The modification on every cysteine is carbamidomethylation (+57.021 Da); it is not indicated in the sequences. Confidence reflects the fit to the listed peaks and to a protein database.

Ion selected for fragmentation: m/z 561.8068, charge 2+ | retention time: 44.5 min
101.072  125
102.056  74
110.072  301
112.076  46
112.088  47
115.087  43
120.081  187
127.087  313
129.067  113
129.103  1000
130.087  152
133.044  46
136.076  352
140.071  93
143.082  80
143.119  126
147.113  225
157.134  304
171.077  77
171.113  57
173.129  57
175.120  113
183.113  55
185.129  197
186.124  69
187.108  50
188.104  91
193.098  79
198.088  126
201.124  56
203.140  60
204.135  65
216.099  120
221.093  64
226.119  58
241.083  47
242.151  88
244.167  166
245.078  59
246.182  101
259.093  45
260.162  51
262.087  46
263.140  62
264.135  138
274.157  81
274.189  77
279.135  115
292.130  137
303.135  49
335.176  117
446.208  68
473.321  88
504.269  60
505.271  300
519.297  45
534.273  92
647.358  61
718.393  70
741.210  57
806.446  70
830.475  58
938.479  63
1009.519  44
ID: IAGYALAQMGK
Confidence: high, 99%
PTMs: none
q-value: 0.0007
Taxon: Equus caballus
Precursor neutral mass: 1121.599 Da
Order not fixed by the main ion series: A7-Q8
Peak identities:
101.072  125 <imm Q>
102.056  74 <unassigned>
110.072  301 <unassigned>
112.076  46 <unassigned>
112.088  47 <unassigned>
115.087  43 <unassigned>
120.081  187 <unassigned>
127.087  313 <unassigned>
129.067  113 <unassigned>
129.103  1000 <y1-H2O>
130.087  152 <y1-NH3>
133.044  46 <unassigned>
136.076  352 <imm Y>
140.071  93 <unassigned>
143.082  80 <unassigned>
143.119  126 <unassigned>
147.113  225 <y1>
157.134  304 <a2>
171.077  77 <unassigned>
171.113  57 <unassigned>
173.129  57 <unassigned>
175.120  113 <unassigned>
183.113  55 <unassigned>
185.129  197 <b2>
186.124  69 <y2-H2O>
187.108  50 <y2-NH3>
188.104  91 <unassigned>
193.098  79 <unassigned>
198.088  126 <unassigned>
201.124  56 <unassigned>
203.140  60 <unassigned>
204.135  65 <y2>
216.099  120 <unassigned>
221.093  64 <unassigned>
226.119  58 <unassigned>
241.083  47 <unassigned>
242.151  88 <b3>
244.167  166 <unassigned>
245.078  59 <unassigned>
246.182  101 <unassigned>
259.093  45 <unassigned>
260.162  51 <unassigned>
262.087  46 <unassigned>
263.140  62 <unassigned>
264.135  138 <unassigned>
274.157  81 <unassigned>
274.189  77 <unassigned>
279.135  115 <unassigned>
292.130  137 <int(AGY)>
303.135  49 <unassigned>
335.176  117 <y3>
446.208  68 <y4-NH3>
473.321  88 <unassigned>
504.269  60 <unassigned>
505.271  300 <unassigned>
519.297  45 <unassigned>
534.273  92 <y5>
647.358  61 <y6>
718.393  70 <y7>
741.210  57 <unassigned>
806.446  70 <unassigned>
830.475  58 <unassigned>
938.479  63 <y9>
1009.519  44 <y10>

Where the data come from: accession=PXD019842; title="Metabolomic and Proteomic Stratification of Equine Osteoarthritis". Species: Equus caballus. Sample conditions: material: synovial fluid; extract: ProteoMiner depleted. Peptides were generated by digestion with trypsin. Instrument of acquisition: Q Exactive.